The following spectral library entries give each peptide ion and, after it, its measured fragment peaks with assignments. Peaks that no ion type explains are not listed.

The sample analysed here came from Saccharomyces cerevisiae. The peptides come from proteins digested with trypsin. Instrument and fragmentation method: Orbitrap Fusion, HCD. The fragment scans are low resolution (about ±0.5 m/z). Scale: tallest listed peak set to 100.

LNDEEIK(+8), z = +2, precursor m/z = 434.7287
137.1(89) "y1-H2O" | 155.0(58) "y1" | 228.1(23) "b2" | 268.2(61) "y2" | 379.2(23) "y3-H2O" |
526.2(25) "y4" | 641.2(60) "y5" | 642.3(31) "y5 isotope" | 755.3(100) "y6" | 756.3(48) "y6 isotope"
Confidence in the match: 0.99

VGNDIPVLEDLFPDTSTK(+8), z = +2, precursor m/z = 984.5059
120.1(18) "imm(F)" | 155.0(15) "y1" | 271.1(17) "b3" | 368.1(21) "b4-H2O" | 386.1(100) "b4" |
387.1(33) "b4 isotope" | 444.2(20) "y4" | 471.2(67) "a5" | 482.2(22) "b5-NH3" | 499.2(23) "b5" |
656.3(88) "y6" | 657.3(30) "y6 isotope" | 735.6(20) "y13++" | 803.4(17) "y7" | 916.4(20) "y8" |
1031.5(15) "y9" | 1469.8(19) "y13" | 1470.6(22) "y13 isotope"
Confidence in the match: 0.99